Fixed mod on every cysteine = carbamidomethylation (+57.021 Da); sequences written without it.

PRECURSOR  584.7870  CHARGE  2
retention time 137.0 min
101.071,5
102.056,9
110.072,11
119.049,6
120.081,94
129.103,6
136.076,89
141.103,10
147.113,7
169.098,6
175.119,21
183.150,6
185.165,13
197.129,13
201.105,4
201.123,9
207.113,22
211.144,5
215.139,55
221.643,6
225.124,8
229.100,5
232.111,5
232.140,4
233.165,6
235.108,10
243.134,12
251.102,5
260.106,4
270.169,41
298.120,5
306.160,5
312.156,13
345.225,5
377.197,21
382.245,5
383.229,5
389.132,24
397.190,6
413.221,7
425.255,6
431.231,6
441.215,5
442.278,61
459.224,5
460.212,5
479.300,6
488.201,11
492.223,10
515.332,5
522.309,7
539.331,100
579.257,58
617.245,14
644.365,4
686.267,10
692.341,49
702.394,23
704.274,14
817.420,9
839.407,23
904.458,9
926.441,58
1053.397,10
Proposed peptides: {"ELSFLSDAMR": 0.99}
Elemental formula: C50H81N13O17S
Monoisotopic mass: 1167.5594 Da
Error: +0.0 ppm
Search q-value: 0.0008
Protein match: AMP deaminase (AMPD3, A0A8V0ZAB9)
Position in protein: 796-805
Taxon: Gallus gallus
Precursor neutral mass: 1167.559 Da
Specificity: one end was not made by the enzyme
Peak annotations:
  102.056 a1
  120.081 imm(F)
  175.119 y1
  201.123 int. LS
  207.113 int. SF-CO
  215.139 a2
  225.124 b2-H2O
  235.108 int. SF
  243.134 b2
  306.160 y2
  312.156 b3-H2O
  377.197 y3
  459.224 b4-H2O
  492.223 y4
  579.257 y5
  692.341 y6
  839.407 y7
  926.441 y8

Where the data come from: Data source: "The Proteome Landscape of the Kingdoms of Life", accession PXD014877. Conditions of this sample: organism: Gallus gallus; fraction: high-pH fraction 7. The digest was prepared with trypsin. Recorded with HCD fragmentation (instrument: Q Exactive).